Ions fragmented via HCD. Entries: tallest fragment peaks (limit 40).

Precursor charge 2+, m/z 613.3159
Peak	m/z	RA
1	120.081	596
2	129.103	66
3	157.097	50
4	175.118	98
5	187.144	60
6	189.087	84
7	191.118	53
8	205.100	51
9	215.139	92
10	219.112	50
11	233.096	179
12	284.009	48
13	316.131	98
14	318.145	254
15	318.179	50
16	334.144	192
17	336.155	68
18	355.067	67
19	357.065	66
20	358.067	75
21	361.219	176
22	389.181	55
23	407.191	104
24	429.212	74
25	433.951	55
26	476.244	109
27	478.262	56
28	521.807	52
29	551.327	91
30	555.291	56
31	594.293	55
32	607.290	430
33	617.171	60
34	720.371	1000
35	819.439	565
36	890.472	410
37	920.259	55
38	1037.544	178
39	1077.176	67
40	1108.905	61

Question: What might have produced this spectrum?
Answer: TSFAVLMDVSR (prob. 0.99)

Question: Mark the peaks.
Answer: y1 = 175.118, y3 = 361.219, y4 = 476.244, y5 = 607.290, y6 = 720.371, y7 = 819.439, y8 = 890.472, y9 = 1037.544, b2 = 189.087, b3 = 336.155, b4 = 407.191, b3-H2O = 318.145, b4-H2O = 389.181, internal FA-CO = 191.118, internal FA = 219.112, internal FAV = 318.179, imm F = 120.081

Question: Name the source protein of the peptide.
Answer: Cadherin EGF LAG seven-pass G-type receptor 2 (CELSR2, Q9HCU4), residues 2357 to 2367.

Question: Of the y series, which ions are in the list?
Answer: y1, y3, y4, y5, y6, y7, y8 and y9.

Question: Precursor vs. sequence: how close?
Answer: The m/z should be 613.3159 in theory, so the error is 0.0 ppm.

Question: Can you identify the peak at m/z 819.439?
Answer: The ion y7 accounts for m/z 819.439: the last 7 residues (VLMDVSR), charge 1+.